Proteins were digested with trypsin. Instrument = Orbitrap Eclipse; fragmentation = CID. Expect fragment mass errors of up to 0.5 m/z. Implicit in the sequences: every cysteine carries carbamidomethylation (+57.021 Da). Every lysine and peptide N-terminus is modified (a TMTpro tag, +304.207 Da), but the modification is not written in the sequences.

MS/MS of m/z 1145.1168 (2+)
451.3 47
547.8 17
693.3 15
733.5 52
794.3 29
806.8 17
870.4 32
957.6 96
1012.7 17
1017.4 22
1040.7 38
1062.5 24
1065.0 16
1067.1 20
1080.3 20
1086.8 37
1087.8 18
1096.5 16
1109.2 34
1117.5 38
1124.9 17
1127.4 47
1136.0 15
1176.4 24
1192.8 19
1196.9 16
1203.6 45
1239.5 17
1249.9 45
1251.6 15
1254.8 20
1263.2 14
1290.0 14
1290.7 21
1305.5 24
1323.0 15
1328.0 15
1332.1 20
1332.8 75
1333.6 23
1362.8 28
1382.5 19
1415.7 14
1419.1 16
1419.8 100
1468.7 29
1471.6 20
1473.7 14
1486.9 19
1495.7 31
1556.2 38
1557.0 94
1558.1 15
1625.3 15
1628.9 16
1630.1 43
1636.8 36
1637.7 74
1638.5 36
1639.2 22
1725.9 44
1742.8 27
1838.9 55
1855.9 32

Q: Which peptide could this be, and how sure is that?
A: ELGEHGLYEYTELK
How sure: 0.99

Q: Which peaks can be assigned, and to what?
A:
- y1+, 451.3
- y3+, 693.3
- y4+, 794.3
- y5+, 957.6
- y6+, 1086.8
- y7+, 1249.9
- y8+, 1362.8
- y9+, 1419.8
- y10+, 1557.0
- y12+, 1742.8
- y13+, 1855.9
- b4+, 733.5
- b5+, 870.4
- b7+, 1040.7
- b8+, 1203.6
- b9+, 1332.8
- b10+, 1495.7
- b12+, 1725.9
- b13+, 1838.9
- p-H2O++, 1136.0
- y6+ 13C, 1087.8
- b9+ 13C, 1333.6
- y10+ 13C, 1558.1

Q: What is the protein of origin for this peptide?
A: Aldehyde dehydrogenase 1A1 (Aldh1a1, P24549), residues 477 to 490; the same sequence is also encoded elsewhere (other genes: 1).

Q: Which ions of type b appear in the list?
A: b4, b5, b7, b8, b9, b10, b12 and b13.

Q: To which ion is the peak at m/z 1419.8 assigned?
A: m/z: 1419.8 | Ion: y9+ | Description: the last 9 residues (GLYEYTELK), charge 1+